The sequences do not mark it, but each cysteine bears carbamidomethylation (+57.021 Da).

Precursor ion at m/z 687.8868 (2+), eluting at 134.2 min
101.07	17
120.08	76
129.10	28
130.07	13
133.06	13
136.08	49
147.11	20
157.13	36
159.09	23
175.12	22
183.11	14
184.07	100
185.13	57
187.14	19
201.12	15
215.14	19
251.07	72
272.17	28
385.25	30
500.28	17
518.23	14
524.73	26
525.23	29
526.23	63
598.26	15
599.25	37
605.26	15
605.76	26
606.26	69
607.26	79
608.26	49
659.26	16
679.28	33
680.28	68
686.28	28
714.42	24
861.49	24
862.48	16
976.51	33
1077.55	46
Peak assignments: 120.08 (immonium F); 157.13 (a2); 175.12 (y1); 185.13 (b2); 272.17 (y2); 385.25 (y3); 500.28 (y4); 714.42 (y6); 861.49 (y7); 976.51 (y8); 1077.55 (y9)
Plausible peptides: {"LALTDFTIDIPR": 0.99}
Modifications: none | Molecular formula: C63H103N15O19 | Source protein: Large ribosomal subunit protein eL14 domain-containing protein (D9Q98_005736, A0A9D4YW79)

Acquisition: The sample was sourced from Chlorella vulgaris. Cleavage enzyme: trypsin. Instrument = Q Exactive; fragmentation = HCD.